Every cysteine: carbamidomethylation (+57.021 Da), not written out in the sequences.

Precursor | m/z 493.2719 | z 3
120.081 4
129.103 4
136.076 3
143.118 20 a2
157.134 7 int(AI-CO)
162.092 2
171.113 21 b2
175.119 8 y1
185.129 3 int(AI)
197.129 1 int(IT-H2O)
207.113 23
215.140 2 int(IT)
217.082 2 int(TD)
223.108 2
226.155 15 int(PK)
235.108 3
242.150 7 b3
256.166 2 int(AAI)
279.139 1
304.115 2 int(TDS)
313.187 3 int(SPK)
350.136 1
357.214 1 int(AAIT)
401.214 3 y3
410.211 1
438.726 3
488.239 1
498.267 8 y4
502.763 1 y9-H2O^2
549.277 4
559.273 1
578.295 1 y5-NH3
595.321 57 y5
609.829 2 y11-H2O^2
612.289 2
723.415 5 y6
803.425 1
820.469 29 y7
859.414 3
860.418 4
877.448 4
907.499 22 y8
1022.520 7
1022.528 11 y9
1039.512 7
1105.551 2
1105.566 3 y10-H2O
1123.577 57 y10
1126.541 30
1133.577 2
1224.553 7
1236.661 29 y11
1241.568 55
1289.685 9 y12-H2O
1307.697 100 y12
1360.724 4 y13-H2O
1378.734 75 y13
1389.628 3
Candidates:
1) VAAITDSPKPPPER (confidence 0.99)
Modified residues: none; Elemental formula: C65H108N18O21; Theoretical neutral mass: 1476.7936 Da; Precursor mass error: +0.2 ppm; Explained intensity: 74%; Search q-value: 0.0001; From protein: 6-phosphogluconolactonase (LOC113503107, A0A7E5WIW6); Species: Trichoplusia ni; Precursor neutral mass: 1476.794 Da; Stretches of unproven order: P12-E13

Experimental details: The study's record names Spodoptera frugiperda and Trichoplusia ni. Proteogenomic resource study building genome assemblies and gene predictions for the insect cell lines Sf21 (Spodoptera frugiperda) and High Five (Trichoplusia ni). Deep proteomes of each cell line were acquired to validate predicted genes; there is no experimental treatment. The sample: strain: High Five; material: cells; extract: tryptic peptides, high pH reversed-phase prefractionated; method: MaxQuant Andromeda peak list, HCD FTMS. The digesting enzyme was trypsin. Charge deconvolution was applied to those fragments whose charge was readable.